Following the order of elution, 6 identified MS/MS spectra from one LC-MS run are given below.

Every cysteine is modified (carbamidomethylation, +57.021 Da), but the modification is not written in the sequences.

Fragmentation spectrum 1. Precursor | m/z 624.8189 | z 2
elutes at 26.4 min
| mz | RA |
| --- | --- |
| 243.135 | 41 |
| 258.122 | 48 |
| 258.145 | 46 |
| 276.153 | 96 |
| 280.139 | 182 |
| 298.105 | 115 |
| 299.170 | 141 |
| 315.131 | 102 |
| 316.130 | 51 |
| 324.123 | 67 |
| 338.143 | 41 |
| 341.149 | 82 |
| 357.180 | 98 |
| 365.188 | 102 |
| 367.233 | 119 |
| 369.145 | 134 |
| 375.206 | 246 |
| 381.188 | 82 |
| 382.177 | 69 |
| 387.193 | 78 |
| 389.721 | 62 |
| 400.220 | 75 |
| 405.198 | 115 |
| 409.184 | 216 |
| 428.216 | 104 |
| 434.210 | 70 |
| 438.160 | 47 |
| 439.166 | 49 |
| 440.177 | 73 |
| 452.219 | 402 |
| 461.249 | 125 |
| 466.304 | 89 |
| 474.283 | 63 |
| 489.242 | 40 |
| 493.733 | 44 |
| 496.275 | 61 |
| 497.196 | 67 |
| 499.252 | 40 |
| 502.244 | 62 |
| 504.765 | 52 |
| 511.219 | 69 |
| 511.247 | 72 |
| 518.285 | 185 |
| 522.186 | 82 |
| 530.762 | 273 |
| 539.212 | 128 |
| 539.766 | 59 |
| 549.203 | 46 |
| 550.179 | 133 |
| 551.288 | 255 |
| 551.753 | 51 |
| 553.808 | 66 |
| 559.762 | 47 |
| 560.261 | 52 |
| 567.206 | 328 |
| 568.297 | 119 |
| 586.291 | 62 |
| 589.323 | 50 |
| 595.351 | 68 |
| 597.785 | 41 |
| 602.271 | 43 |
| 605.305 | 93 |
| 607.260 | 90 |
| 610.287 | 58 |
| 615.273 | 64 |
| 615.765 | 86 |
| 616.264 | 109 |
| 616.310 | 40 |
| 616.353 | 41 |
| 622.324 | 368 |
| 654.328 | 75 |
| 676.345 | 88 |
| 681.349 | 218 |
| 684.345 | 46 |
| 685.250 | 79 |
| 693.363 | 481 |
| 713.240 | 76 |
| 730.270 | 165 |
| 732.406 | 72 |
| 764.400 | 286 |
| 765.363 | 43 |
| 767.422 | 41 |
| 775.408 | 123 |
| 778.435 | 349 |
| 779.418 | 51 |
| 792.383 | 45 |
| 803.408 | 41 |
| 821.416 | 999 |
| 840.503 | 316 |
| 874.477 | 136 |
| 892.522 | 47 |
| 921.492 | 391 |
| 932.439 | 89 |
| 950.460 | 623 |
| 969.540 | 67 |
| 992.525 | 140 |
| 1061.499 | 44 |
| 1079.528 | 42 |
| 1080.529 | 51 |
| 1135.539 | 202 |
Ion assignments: y9 at 821.416, y10 at 950.460, y7 at 693.363, y4 at 452.219, y6 at 622.324, y8 at 764.400, y11-H2O²⁺ at 530.762, y5 at 551.288, y12 at 1135.539, b3 at 299.170, b4 at 428.216, internal GQE at 315.131, y6-NH3 at 605.305, a4 at 400.220, y4-H2O at 434.210, y11²⁺ at 539.766, b7-NH3 at 610.287, y12-NH3²⁺+i at 560.261, y12-NH3²⁺ at 559.762, internal VAS at 258.145, y11-NH3 at 1061.499, y9-H2O at 803.408, p-NH3²⁺ at 616.310
Assignment: LGQEGAAAVASM(+15.99)K (0.99)
Chemical formula: C51H89N15O19S; Matched intensity: 39%; Bond coverage: 9 of 12; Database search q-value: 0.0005

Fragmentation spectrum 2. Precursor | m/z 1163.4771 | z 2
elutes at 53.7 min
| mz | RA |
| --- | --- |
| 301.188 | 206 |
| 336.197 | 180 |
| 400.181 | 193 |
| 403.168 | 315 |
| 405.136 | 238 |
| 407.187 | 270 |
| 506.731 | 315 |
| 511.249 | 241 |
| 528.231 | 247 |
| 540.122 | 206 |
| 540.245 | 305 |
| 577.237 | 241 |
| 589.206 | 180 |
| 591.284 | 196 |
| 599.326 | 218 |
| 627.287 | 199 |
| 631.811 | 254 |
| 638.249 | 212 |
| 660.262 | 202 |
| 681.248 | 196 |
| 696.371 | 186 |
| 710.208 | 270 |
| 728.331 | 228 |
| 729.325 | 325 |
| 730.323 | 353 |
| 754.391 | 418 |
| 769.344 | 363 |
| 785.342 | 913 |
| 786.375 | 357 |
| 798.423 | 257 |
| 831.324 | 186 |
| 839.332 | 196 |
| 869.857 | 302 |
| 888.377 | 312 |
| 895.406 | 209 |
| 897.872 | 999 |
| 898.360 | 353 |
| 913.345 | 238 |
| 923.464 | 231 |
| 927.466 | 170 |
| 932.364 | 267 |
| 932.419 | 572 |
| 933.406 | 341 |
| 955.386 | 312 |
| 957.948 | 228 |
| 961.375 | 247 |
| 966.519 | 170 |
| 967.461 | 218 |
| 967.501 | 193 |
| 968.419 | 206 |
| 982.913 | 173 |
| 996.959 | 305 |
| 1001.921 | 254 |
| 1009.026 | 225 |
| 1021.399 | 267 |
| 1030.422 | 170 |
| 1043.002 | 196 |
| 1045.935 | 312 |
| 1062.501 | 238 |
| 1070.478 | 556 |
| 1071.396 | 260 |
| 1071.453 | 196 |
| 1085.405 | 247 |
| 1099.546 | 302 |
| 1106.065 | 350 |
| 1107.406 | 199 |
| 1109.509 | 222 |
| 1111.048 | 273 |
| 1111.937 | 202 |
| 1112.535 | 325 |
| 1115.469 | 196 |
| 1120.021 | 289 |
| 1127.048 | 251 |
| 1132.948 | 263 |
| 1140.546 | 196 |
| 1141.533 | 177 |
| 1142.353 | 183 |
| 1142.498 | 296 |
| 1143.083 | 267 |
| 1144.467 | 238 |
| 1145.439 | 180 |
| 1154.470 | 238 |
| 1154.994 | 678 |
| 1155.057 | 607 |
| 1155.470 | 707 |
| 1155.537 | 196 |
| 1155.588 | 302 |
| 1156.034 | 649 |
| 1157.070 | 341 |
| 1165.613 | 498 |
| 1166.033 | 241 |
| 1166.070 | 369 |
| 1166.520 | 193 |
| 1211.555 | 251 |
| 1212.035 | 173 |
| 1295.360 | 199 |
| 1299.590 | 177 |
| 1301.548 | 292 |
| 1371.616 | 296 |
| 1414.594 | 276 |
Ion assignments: y15²⁺ at 897.872, y8 at 932.419, y16²⁺ at 955.386, p-H2O²⁺ at 1154.470, y6 at 728.331, y11 at 1299.590
Assignment: VWMDGCYDMVHFGHANACR (0.90)
Chemical formula: C99H140N30O28S4; Matched intensity: 9%; Bond coverage: 5 of 18; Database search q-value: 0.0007

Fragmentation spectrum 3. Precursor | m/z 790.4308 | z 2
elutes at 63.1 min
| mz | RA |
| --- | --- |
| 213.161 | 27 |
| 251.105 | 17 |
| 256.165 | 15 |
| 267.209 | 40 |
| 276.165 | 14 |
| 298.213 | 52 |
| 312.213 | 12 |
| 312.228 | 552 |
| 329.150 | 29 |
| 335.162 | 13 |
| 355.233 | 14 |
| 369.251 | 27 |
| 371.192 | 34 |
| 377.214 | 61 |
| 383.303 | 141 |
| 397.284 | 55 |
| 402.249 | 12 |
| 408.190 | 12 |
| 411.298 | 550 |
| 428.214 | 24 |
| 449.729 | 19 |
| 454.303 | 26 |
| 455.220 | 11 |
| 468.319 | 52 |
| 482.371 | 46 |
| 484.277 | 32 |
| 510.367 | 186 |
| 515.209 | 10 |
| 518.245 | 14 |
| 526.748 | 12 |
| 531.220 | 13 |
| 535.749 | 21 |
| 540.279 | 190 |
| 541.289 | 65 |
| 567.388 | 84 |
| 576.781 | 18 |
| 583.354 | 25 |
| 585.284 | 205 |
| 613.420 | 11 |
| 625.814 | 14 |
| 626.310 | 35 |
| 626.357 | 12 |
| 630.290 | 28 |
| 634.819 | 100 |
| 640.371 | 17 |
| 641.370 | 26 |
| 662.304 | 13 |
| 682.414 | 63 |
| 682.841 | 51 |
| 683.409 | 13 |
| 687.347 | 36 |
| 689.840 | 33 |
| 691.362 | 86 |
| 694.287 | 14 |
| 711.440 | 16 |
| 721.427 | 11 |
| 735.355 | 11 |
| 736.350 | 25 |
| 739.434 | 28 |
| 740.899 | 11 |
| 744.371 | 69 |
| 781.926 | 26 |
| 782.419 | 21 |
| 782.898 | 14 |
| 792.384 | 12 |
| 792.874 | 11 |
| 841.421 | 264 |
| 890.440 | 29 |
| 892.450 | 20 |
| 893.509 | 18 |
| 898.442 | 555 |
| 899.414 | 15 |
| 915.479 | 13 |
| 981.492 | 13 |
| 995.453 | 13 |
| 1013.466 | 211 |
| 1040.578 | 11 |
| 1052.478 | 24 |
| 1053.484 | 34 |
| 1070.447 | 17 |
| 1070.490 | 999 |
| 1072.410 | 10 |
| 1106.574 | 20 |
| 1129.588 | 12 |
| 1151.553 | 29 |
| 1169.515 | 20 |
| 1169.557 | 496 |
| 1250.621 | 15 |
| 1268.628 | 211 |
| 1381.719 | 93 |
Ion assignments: y10 at 1070.490, y8 at 898.442, b3 at 312.228, b4 at 411.298, y11 at 1169.557, y7 at 841.421, y12 at 1268.628, y9 at 1013.466, y11²⁺ at 585.284, y4 at 540.279, b5 at 510.367, a4 at 383.303, y12²⁺ at 634.819, y13 at 1381.719, y13²⁺ at 691.362, b6 at 567.388, y6 at 744.371, b7 at 682.414, y3 at 377.214, y13-NH3²⁺ at 682.841, a5 at 482.371, y5 at 687.347, y12-NH3²⁺ at 626.310, internal VVGD at 371.192, y11-H2O at 1151.553, b8 at 739.434, internal VI at 213.161, internal IVVG at 369.251, y10-H2O at 1052.478, y10²⁺ at 535.749, y8²⁺ at 449.729, b10 at 893.509, a8 at 711.440, internal VVG at 256.165, y12-H2O at 1250.621, y2 at 276.165, y12-H2O²⁺ at 625.814, y9-H2O at 995.453, y10-H2O²⁺ at 526.748, b8-H2O at 721.427, y14²⁺ at 740.899, b11 at 1040.578
Assignment: VVIVVGDGPGFYTTR (0.99)
Chemical formula: C73H114N18O21; Matched intensity: 84%; Bond coverage: 13 of 14; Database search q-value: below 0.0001

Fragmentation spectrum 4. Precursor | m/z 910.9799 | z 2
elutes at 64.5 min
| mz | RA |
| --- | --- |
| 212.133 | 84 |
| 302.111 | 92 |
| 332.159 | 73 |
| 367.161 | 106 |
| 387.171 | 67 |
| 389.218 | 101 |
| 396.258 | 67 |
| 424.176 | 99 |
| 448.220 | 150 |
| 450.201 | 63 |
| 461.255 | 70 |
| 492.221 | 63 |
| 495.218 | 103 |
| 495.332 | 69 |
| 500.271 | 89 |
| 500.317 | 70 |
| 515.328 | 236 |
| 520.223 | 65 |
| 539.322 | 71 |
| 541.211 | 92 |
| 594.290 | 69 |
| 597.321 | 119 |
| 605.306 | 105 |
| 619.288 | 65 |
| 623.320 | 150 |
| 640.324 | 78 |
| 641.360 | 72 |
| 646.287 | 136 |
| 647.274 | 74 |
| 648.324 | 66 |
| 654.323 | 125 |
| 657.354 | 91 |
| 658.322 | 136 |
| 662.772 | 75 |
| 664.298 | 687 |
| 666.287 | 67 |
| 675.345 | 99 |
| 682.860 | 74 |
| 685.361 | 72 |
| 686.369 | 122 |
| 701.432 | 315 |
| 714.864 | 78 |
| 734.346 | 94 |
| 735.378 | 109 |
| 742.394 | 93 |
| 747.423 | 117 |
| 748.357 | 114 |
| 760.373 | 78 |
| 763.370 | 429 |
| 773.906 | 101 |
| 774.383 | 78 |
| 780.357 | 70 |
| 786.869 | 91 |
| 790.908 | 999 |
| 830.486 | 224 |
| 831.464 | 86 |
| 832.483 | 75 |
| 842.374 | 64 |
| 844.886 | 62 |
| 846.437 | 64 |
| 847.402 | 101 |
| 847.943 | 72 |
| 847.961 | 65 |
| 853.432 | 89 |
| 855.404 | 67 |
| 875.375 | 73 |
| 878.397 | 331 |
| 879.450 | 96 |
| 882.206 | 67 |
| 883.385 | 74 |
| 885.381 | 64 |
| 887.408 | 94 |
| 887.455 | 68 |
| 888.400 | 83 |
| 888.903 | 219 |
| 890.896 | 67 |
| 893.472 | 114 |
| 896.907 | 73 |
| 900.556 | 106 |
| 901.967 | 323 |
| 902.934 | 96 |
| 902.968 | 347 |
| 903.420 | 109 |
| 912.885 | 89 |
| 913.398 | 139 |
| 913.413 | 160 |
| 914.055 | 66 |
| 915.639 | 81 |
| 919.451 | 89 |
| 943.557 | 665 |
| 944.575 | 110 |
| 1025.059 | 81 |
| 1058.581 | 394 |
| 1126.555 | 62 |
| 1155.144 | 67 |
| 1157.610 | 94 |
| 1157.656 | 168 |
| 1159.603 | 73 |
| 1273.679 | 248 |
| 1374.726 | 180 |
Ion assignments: b6 at 664.298, y8 at 943.557, b7 at 763.370, y9 at 1058.581, b8 at 878.397, p-H2O²⁺ at 901.967, y6 at 701.432, y4 at 515.328, y7 at 830.486, y10 at 1157.656, b4 at 448.220, b6-H2O at 646.287, b14²⁺ at 774.383, b6-NH3 at 647.274
Assignment: KMSTTDVDLESVLQVR (0.99)
Chemical formula: C76H133N21O28S; Matched intensity: 32%; Bond coverage: 8 of 15; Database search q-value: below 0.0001

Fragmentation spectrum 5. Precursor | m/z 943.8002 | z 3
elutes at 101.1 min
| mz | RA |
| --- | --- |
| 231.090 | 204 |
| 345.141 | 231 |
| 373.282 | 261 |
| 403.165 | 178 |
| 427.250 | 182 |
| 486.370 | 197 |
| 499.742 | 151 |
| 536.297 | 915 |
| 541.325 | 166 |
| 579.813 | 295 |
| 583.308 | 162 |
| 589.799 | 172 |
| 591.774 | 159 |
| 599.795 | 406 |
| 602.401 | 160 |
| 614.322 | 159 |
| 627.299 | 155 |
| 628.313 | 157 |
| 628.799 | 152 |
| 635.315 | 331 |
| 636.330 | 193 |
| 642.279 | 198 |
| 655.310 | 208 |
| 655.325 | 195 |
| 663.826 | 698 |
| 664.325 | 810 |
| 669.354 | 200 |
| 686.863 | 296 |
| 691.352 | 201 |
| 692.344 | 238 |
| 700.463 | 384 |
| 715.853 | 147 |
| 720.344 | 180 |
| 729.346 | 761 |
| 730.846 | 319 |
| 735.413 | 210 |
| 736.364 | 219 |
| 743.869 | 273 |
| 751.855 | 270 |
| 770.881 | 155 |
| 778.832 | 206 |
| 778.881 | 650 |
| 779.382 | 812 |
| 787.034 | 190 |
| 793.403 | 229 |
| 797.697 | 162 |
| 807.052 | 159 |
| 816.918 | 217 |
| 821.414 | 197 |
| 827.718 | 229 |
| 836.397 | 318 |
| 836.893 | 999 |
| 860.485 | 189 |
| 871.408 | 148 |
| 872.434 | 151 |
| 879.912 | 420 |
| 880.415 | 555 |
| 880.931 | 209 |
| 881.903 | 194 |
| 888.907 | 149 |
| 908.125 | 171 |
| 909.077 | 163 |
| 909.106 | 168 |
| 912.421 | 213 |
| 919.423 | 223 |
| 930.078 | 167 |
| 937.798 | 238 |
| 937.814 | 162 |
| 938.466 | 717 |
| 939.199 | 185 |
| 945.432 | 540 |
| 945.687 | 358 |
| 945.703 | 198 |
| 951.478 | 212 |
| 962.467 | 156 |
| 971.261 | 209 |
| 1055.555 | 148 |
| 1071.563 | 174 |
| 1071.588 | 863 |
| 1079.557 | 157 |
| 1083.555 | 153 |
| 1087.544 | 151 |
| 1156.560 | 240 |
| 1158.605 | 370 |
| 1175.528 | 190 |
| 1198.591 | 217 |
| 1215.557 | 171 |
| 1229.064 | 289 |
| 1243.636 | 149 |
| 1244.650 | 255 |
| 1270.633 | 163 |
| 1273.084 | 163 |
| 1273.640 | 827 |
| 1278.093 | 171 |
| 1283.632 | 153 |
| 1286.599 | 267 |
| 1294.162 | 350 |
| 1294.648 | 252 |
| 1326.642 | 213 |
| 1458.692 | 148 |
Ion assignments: y9²⁺ at 536.297, y9 at 1071.588, y11 at 1273.640, b16²⁺+i at 779.382, b14²⁺+i at 664.325, b15²⁺ at 729.346, b14²⁺ at 663.826, b16²⁺ at 778.881, b18²⁺+i at 880.415, b18²⁺ at 879.912, b12²⁺ at 599.795, y6 at 700.463, y10 at 1158.605, b13²⁺ at 635.315, b17²⁺ at 836.397, y12²⁺ at 686.863, y10²⁺ at 579.813, b24²⁺ at 1229.064, y13-NH3²⁺ at 743.869, y3 at 373.282, p-H2O³⁺ at 937.798, b3 at 345.141, b19-H2O²⁺ at 919.423, b12 at 1198.591, b14 at 1326.642, b14-NH3²⁺ at 655.310, b7-NH3 at 642.279, y4 at 486.370, y7 at 860.485, b15-H2O²⁺ at 720.344, internal GMVD at 403.165, y11-H2O²⁺ at 628.313, b18-NH3²⁺ at 871.408
Assignment: NETGGTVLHFAAAGMVDSPNCVDILIK (0.90)
Chemical formula: C122H197N33O40S2; Matched intensity: 47%; Bond coverage: 12 of 26; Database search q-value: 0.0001

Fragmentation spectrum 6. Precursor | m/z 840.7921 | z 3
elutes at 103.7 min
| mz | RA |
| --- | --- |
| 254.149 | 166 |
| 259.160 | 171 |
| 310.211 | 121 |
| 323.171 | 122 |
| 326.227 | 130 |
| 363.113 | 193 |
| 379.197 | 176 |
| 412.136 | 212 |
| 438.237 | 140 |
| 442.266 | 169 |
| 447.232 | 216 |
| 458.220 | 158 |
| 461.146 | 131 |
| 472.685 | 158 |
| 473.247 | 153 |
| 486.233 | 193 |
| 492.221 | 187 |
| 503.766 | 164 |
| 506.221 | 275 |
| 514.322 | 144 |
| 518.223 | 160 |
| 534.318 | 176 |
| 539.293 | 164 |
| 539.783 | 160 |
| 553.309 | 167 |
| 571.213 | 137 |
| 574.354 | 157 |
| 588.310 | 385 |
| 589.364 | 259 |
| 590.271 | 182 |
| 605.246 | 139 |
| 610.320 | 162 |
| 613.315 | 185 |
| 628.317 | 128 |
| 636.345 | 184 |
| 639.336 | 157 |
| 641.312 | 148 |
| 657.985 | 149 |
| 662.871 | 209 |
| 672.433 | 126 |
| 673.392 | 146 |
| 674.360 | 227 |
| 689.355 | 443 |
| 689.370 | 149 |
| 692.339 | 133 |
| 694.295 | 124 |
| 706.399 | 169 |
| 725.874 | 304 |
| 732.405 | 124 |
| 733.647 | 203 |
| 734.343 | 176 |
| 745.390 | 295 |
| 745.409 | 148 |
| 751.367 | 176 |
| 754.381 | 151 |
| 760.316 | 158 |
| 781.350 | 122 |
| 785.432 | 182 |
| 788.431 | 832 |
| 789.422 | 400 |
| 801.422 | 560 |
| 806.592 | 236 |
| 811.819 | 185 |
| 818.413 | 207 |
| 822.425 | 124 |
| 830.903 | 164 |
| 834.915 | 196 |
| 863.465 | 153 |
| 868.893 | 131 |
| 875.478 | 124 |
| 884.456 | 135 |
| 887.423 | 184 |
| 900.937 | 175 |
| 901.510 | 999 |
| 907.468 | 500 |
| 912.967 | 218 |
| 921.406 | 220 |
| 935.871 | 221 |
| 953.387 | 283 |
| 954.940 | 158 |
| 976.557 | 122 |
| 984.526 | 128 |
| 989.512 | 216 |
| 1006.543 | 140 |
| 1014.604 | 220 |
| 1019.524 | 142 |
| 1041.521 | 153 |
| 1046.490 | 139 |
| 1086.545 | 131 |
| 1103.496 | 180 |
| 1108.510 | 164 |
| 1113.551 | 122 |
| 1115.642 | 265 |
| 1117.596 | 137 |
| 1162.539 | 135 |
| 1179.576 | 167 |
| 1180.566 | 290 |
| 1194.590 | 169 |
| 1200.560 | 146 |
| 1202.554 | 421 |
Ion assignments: y8 at 901.510, y7 at 788.431, y6 at 689.355, y5 at 588.310, y10 at 1115.642, y9 at 1014.604, b10 at 1179.576, b9 at 1108.510
Assignment: ILFDIFEDDALITLIVTGIDQR (0.90)
Chemical formula: C116H186N26O36; Matched intensity: 17%; Bond coverage: 8 of 21; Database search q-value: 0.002

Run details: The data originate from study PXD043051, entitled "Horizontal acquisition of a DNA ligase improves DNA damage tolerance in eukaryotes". Taxonomy: Adineta vaga. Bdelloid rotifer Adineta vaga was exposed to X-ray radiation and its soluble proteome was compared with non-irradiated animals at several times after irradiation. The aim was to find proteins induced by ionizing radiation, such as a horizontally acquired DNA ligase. Sample conditions: material: whole animal soluble protein extract. Protease: trypsin. Recorded on timsTOF Pro.